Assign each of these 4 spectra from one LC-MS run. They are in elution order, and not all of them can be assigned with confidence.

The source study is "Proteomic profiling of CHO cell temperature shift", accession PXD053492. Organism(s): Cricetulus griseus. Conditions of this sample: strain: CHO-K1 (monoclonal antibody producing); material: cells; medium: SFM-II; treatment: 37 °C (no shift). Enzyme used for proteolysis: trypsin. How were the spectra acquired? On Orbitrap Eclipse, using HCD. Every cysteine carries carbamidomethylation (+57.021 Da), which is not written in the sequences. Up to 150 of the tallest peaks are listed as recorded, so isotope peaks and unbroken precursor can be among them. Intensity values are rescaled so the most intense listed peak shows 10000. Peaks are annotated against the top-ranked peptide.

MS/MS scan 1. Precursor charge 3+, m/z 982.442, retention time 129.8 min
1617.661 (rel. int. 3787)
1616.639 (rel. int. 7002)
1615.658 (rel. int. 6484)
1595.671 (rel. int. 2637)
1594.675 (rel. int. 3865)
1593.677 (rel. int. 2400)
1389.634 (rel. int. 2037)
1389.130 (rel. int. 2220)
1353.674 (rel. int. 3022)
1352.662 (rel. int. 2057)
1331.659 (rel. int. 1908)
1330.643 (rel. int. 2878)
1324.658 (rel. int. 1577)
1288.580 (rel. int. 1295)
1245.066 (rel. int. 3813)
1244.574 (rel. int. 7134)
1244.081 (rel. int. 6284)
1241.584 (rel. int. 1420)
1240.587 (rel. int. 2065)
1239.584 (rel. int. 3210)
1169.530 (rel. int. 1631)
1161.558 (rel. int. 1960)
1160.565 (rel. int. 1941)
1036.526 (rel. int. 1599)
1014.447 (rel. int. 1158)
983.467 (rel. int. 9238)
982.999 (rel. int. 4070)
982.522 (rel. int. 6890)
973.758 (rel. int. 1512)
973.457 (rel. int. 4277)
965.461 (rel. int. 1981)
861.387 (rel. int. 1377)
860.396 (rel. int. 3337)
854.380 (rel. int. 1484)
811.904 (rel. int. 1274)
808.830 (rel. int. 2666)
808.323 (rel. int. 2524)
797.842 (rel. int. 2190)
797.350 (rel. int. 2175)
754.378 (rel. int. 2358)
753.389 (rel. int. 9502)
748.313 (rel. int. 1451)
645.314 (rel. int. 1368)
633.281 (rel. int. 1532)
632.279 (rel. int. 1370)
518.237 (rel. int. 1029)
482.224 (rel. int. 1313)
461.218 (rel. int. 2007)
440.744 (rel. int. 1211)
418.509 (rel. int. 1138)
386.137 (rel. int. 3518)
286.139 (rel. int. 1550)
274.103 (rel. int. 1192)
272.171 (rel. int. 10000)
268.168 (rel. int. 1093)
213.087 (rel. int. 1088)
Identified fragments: 461.218 y4, 518.237 y5 +G, 632.279 y6 +N, 860.396 y8 +LD, 1593.677 y14, 797.350 b8, 1239.584 b12, 1352.662 b13 +I, 1240.587 b12+i, 1241.584 b12+2i, 1353.674 b13+i, 1594.675 y14+i, 1595.671 y14+2i
Putative peptide: VADSSPFASELLIPDDCFVLDNGPCGK with a sodium ion in place of a proton (+21.982 Da); the site is not settled
How sure: toss-up, 40%
Runners-up: nothing close
Precursor neutral mass: 2944.304 Da

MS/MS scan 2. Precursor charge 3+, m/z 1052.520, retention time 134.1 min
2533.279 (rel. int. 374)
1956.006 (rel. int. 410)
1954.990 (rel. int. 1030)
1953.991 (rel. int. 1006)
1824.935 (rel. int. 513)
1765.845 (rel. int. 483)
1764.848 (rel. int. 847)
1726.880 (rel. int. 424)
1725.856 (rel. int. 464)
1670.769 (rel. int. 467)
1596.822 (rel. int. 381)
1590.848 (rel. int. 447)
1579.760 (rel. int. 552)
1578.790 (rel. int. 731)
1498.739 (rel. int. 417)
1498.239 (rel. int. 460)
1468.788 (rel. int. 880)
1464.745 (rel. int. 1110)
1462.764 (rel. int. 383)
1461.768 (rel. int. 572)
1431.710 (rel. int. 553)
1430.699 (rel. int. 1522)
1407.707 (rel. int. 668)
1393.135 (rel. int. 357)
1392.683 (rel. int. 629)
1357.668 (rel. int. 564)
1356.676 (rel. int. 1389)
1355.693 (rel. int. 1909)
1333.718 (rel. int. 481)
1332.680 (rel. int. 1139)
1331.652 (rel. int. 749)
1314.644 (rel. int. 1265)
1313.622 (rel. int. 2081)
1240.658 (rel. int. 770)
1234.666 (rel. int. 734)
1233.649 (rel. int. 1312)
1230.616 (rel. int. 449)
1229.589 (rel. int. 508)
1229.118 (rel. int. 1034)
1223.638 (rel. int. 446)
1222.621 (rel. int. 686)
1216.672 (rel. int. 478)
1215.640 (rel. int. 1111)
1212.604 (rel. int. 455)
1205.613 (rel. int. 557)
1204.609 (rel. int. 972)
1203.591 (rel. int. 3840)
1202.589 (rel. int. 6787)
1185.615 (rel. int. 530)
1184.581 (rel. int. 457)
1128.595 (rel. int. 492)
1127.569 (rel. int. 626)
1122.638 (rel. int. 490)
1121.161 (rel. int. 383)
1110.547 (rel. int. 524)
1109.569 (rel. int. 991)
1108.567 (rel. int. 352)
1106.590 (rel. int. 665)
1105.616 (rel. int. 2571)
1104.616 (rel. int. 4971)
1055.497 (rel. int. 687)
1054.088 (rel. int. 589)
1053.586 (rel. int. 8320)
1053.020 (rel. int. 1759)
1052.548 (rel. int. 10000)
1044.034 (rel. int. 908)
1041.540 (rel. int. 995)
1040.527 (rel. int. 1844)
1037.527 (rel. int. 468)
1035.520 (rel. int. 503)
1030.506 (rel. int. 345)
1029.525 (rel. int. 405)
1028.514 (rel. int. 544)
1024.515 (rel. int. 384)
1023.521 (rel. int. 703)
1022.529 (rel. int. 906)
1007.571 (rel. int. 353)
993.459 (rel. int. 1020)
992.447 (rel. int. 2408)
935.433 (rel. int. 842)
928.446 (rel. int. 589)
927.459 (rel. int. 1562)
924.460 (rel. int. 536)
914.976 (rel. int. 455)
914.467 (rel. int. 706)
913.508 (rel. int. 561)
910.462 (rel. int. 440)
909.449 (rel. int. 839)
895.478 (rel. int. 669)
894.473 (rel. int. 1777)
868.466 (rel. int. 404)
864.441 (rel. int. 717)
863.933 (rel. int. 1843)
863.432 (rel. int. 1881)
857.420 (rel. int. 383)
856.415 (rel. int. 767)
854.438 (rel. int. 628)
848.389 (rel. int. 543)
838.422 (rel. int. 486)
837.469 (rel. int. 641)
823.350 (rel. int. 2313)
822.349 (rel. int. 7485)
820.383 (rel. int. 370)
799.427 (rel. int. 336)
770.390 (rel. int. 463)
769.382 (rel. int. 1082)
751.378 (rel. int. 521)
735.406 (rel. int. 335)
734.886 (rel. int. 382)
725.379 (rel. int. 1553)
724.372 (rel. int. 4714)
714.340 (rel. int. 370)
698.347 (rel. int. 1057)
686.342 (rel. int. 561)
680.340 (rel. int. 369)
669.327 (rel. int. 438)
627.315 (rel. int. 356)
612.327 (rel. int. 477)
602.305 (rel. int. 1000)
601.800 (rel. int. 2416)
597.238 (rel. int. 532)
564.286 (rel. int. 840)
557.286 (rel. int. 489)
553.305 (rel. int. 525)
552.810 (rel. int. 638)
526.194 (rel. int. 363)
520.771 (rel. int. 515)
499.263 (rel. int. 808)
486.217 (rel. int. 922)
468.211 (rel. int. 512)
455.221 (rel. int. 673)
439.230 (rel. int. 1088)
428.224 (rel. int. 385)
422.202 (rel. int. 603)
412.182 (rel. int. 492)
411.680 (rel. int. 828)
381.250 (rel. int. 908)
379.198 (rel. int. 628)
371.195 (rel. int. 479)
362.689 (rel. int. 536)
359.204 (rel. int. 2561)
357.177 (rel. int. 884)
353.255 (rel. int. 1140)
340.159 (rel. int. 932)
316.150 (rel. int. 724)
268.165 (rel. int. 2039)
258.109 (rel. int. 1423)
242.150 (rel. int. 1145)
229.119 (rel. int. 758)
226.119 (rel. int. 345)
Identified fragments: 359.204 y3 +PSR, 526.194 y4 +S[Phospho], 597.238 y5 +A, 822.349 y7 +PQ, 411.680 y7^2, 935.433 y8 +L, 992.447 y9 +G, 1202.589 y11 +PL, 601.800 y11^2, 1331.652 y12 +E, 1430.699 y13 +V, 340.159 b4, 439.230 b5 +V, 627.315 b7 +ST, 698.347 b8 +A, 769.382 b9 +A, 856.415 b10 +S, 927.459 b11 +A, 1040.527 b12 +L, 1127.569 b13 +S, 1240.658 b14 +L, 1355.693 b15 +D, 1596.822 b17 +LQ, 1725.856 b18 +E, 1824.935 b19 +V, 1953.991 b20 +E, 428.224 y4-H3PO4, 499.263 y5-H3PO4, 724.372 y7-H3PO4, 362.689 y7-H3PO4^2, 837.469 y8-H3PO4, 894.473 y9-H3PO4, 1007.571 y10-H3PO4, 1104.616 y11-H3PO4, 1184.581 y11-H2O, 552.810 y11-H3PO4^2, 1233.649 y12-H3PO4, 1313.622 y12-H2O, 1461.768 y14-H3PO4, 1670.769 y15-NH3, 422.202 b5-NH3, 680.340 b8-H2O, 751.378 b9-H2O, 909.449 b11-H2O, 1022.529 b12-H2O, 1109.569 b13-H2O, 1110.547 b13-NH3, 1578.790 b17-H2O, 226.119 PQ internal, 229.119 LD internal, 242.150 LQ internal, 258.109 QE internal, 268.165 PLG internal, 316.150 SLD internal, 357.177 DLQ internal, 371.195 LQE internal, 381.250 PLGL internal, 486.217 DLQE internal, 412.182 y7^2+i, 602.305 y11^2+i, 725.379 y7-H3PO4+i, 770.390 b9+i, 823.350 y7+i, 857.420 b10+i, 895.478 y9-H3PO4+i, 993.459 y9+i, 1041.540 b12+i, 1105.616 y11-H3PO4+i, 1203.591 y11+i, 1431.710 y13+i, 1462.764 y14-H3PO4+i, 1954.990 b20+i, 1956.006 b20+2i
Putative peptide: GPGQVSTAASALSLDLQEVEPLGLPQAS[Phospho]PSR
How sure: near certain, 98%
Runners-up: nothing close
Precursor neutral mass: 3154.538 Da

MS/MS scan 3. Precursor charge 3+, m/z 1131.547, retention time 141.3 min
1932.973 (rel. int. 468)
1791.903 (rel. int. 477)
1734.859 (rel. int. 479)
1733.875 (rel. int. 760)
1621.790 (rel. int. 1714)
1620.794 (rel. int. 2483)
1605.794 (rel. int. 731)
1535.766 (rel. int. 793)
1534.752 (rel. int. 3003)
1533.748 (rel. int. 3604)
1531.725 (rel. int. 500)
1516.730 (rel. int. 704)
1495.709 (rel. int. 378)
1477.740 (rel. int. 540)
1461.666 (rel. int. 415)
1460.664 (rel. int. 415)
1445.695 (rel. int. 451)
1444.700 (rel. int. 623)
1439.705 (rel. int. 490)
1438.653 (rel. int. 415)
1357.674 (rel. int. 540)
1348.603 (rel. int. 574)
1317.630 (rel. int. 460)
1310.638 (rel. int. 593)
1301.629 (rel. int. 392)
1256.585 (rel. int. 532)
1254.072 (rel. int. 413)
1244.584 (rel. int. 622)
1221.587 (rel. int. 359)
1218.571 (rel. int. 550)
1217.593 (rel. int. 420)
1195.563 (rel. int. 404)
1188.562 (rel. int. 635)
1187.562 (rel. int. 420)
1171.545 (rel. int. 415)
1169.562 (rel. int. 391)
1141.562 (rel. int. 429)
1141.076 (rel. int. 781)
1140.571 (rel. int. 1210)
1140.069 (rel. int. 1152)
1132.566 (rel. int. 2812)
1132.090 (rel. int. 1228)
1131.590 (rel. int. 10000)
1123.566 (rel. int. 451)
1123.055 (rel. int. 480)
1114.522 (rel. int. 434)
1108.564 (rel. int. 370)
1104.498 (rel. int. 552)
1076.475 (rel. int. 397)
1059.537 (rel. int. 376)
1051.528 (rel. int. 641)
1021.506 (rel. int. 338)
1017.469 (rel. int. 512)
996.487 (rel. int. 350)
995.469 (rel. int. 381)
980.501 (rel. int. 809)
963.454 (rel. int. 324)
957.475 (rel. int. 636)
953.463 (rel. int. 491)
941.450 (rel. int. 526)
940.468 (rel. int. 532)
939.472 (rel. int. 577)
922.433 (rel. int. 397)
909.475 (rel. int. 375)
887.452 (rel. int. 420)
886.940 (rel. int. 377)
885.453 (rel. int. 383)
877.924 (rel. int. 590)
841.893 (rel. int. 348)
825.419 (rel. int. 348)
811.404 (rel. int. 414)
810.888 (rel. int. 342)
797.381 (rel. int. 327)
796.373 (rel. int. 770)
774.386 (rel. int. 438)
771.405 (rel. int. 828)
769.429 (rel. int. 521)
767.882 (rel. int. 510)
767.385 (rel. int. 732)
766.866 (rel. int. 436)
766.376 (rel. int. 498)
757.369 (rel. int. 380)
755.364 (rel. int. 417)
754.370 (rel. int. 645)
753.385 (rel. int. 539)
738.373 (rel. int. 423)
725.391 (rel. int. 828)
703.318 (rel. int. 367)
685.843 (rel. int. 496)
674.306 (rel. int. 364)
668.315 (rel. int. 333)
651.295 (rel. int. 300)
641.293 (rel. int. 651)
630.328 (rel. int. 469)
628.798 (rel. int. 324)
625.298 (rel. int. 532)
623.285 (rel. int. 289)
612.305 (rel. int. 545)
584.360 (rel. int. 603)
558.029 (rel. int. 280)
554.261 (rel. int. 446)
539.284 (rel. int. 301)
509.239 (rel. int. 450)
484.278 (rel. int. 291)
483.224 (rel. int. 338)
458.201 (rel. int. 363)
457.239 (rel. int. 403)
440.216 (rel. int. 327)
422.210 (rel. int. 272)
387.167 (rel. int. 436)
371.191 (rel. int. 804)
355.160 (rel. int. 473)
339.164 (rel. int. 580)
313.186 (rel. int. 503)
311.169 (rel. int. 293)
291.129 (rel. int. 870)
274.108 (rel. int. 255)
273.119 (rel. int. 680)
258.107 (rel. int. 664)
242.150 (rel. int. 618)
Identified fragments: 291.129 y3 +NSA, 668.315 y6 +E[Cation:Na]LL, 796.373 y7 +Q, 909.475 y8 +I, 980.501 y9 +A, 1051.528 y10 +A, 1533.748 y14, 1620.794 y15 +S, 1733.875 y16 +L, 1932.973 y18 +AQ, 457.239 b4, 771.405 b8, 957.475 b9 +W, 1187.562 b11 +TE, 1460.664 b13 +CI, 1531.725 b14 +A, 273.119 y3-H2O, 651.295 y6-NH3, 963.454 y9-NH3, 1516.730 y14-NH3, 339.164 b3-NH3, 440.216 b4-NH3, 641.293 b7-NH3, 753.385 b8-H2O, 754.370 b8-NH3, 939.472 b9-H2O, 1169.562 b11-H2O, 313.186 IAQ internal, 355.160 PEQ internal, 797.381 y7+i, 940.468 b9-H2O+i, 1461.666 b13+i, 1534.752 y14+i, 1535.766 y14+2i, 1621.790 y15+i
Putative peptide: QVQTSGGLWTECIAQLSPEQQAAIQELLNSA + a sodium ion in place of a proton (+21.982 Da) (site open)
How sure: very likely, 90%
Runners-up: nothing close
Precursor neutral mass: 3391.619 Da

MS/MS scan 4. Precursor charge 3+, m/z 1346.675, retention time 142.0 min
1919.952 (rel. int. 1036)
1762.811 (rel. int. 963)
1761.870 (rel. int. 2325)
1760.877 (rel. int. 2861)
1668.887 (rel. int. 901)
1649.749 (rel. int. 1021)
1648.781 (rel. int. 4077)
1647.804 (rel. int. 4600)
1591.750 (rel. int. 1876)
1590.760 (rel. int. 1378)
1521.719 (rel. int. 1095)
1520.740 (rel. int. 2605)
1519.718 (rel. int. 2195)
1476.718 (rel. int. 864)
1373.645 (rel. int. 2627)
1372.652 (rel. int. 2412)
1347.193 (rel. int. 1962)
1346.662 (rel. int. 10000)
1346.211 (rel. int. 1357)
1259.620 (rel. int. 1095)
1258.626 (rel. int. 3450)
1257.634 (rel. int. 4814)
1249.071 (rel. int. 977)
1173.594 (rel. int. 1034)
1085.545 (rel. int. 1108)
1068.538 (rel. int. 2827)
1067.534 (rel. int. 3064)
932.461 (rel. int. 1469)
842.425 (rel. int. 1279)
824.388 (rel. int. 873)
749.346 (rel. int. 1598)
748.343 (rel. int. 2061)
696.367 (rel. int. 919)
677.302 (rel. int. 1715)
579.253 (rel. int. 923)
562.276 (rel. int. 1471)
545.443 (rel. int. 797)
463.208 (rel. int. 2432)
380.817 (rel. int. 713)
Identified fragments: 463.208 y3 +CQR, 562.276 y4 +V, 677.302 y5 +D, 748.343 y6 +A, 932.461 y8 +AI, 1257.634 y11 +PLD, 1372.652 y12 +D, 1519.718 y13 +F, 1590.760 y14 +A, 824.388 y15^2 +G, 1760.877 y16 +L, 842.425 b8, 1085.545 b11 +GSV, 1067.534 b11-H2O, 749.346 y6+i, 1068.538 b11-H2O+i, 1373.645 y12+i, 1591.750 y14+i, 1761.870 y16+i
Putative peptide: QISLAEAEGSVPFLVSTTSGTTVLGAFDPLDAIADVCQR with an M+2 precursor
How sure: very likely, 90%
Runners-up: nothing close
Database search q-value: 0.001; Precursor neutral mass: 4037.003 Da (M+2 peak)